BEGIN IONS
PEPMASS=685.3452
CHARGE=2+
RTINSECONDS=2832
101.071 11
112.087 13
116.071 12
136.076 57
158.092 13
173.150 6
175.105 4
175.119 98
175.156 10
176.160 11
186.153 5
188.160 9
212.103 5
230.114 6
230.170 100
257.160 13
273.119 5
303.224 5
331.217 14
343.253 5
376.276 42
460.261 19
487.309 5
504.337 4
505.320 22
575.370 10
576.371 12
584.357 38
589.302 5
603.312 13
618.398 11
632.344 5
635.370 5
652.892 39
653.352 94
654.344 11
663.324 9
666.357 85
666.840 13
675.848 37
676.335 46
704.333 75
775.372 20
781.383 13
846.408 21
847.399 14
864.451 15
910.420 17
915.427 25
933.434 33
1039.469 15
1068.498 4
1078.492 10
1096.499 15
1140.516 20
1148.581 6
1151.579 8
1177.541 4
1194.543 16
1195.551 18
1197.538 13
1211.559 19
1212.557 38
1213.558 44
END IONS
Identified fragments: 175.12 = y1+ +R, 666.36 = y6+, 781.38 = y7+ +D, 910.42 = y8+ +E, 1039.47 = y9+ +E, 331.22 = b1+ +[+229.1629]-T, 460.26 = b2+ +E, 589.30 = b3+ +E, 704.33 = b4+ +D, 775.37 = b5+ +A, 846.41 = b6+ +A, 933.43 = b7+ +S, 1096.50 = b8+ +Y, 158.09 = y1-NH3+, 257.16 = y2-NH3+, 915.43 = b7-H2O+, 1078.49 = b8-H2O+, 303.22 = a1+, 1068.50 = a8+, 676.34 = precursor-H2O++, 212.10 = internal-AAS-H2O, 230.11 = internal-AAS, 112.09 = immonium R-NH3, 136.08 = immonium Y, 230.17 = intact tag
Peptide matches:
1) [+229.1629]-TEEDAASYVR (confidence 99%)
Modifications: a TMT 6/10/11-plex tag on the N-terminus
Monoisotopic mass: 1368.6724 Da
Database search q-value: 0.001
From protein: cAMP-dependent protein kinase type I-alpha regulatory subunit (Prkar1a, Q9DBC7)
Protein positions: 106-115
Observed mass: 1368.676 Da
Order not shown by the fragments: none

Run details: Species sampled: Mus musculus. Sample conditions: material: bone marrow myeloid progenitor cells (Lineage- Sca1- Kit+); genotypes mixed: control (Elp3 floxed) and Elp3-deficient (Elp3 floxed vav-iCre), 3 each. The protein sample was treated with trypsin for digestion. Analysis was carried out on Q Exactive.